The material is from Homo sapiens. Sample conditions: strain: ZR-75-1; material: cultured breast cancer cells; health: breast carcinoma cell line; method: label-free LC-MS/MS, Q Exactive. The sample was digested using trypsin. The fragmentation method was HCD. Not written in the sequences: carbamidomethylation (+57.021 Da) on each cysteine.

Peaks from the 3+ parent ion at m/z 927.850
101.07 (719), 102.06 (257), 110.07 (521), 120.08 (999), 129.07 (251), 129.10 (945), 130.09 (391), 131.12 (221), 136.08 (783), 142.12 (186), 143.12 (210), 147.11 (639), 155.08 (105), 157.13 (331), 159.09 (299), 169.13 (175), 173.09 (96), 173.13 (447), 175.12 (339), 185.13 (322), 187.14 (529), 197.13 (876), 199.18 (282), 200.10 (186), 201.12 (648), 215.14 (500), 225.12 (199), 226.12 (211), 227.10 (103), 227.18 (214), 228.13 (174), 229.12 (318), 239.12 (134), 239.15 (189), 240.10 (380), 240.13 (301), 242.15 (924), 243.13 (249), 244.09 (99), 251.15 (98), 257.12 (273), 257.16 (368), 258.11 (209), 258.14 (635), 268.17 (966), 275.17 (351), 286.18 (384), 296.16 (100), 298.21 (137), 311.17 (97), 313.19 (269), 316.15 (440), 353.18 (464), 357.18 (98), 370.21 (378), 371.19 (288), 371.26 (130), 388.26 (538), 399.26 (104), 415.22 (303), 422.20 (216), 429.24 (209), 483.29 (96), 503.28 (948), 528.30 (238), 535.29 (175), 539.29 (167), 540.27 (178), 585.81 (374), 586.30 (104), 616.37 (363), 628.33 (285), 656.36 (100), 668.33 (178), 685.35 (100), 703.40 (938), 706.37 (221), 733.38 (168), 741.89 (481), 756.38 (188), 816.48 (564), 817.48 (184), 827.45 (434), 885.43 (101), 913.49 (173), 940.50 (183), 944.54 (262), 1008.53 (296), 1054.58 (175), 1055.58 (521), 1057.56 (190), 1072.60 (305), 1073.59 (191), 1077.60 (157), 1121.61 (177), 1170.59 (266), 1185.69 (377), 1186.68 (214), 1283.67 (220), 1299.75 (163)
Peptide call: ITALEQKEQELQALIQQLSIDLQK via the M+1 peak, highly likely, 85%; alternatively ITALEQKEQELQALIQ(deam)QLSIDLQK, less likely, 5%
Mods: none | Formula: C122H210N32O41 | Share of listed intensity explained: 54% | Precursor neutral mass: 2780.528 Da (M+1 peak)
Interpreted peaks (top candidate): 101.07 -> immonium Q | 102.06 -> immonium E | 129.10 -> y1-H2O | 130.09 -> y1-NH3 | 147.11 -> y1 | 187.14 -> a2 | 197.13 -> b2-H2O | 215.14 -> b2 | 257.16 -> y2-H2O | 258.14 -> y2-NH3 | 268.17 -> b3-H2O | 275.17 -> y2 | 286.18 -> b3 | 298.21 -> int. ALI | 313.19 -> int. LQA | 316.15 -> int. SID | 353.18 -> int. LEQ-H2O | 357.18 -> int. DLQ | 370.21 -> int. IQQ | 371.19 -> int. LEQ | 371.26 -> a4 | 388.26 -> y3 | 399.26 -> b4 | 415.22 -> int. TALE | 429.24 -> int. LSID | 483.29 -> int. LIQQ | 503.28 -> y4 | 528.30 -> b5 | 585.81 -> b10 2+ | 616.37 -> y5 | 656.36 -> b6 | 703.40 -> y6 | 706.37 -> b12 2+ | 733.38 -> b13-NH3 2+ | 741.89 -> b13 2+ | 816.48 -> y7 | 913.49 -> b8 | 944.54 -> y8 | 1054.58 -> y9-H2O | 1055.58 -> y9-NH3 | 1072.60 -> y9 | 1170.59 -> b10 | 1185.69 -> y10